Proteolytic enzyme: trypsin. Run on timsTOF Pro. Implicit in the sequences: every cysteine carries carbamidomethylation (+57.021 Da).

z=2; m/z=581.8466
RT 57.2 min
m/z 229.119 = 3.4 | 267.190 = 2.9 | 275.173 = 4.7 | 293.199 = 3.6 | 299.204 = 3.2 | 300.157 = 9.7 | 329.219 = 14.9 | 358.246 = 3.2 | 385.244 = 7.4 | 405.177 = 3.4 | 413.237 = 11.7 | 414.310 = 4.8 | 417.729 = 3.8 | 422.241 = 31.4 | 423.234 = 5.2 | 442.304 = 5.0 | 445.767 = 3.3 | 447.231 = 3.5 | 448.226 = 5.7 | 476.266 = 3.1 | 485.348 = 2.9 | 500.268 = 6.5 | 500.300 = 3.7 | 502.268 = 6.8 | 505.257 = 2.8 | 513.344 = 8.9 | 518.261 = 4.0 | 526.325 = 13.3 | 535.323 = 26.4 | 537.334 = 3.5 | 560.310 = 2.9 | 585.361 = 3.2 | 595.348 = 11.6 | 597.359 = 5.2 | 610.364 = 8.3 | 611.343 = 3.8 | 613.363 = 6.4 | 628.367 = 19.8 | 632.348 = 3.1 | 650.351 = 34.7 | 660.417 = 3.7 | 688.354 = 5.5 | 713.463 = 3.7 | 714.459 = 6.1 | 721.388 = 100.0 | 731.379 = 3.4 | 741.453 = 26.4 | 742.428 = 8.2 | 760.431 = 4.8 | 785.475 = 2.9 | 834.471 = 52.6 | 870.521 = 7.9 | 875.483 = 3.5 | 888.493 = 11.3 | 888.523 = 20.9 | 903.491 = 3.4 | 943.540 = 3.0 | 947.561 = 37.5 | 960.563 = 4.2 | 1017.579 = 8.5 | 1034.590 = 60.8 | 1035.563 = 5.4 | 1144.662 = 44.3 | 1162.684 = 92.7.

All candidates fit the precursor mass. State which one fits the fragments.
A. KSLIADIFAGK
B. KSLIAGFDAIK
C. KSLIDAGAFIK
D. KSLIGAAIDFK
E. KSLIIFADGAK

Final answer: A, KSLIADIFAGK. b and y ions that find a matching peak: 14 for A, 9 for B, 9 for C, 6 for D and 8 for E.

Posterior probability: 0.99
Ions assigned: internal DI (229.12); y3 (275.17); internal IAD (300.16); b3 (329.22); internal SLIA (385.24); internal LIAD (413.24); a4 (414.31); y4 (422.24); b4 (442.30); a5 (485.35); b5 (513.34); y5 (535.32); b6-H2O (610.36); b6-NH3 (611.34); b6 (628.37); y6-H2O (632.35); y6 (650.35); y7 (721.39); b7 (741.45); y8 (834.47); b8-H2O (870.52); b8 (888.52); y9 (947.56); y10-NH3 (1017.58); y10 (1034.59); prec (1162.68)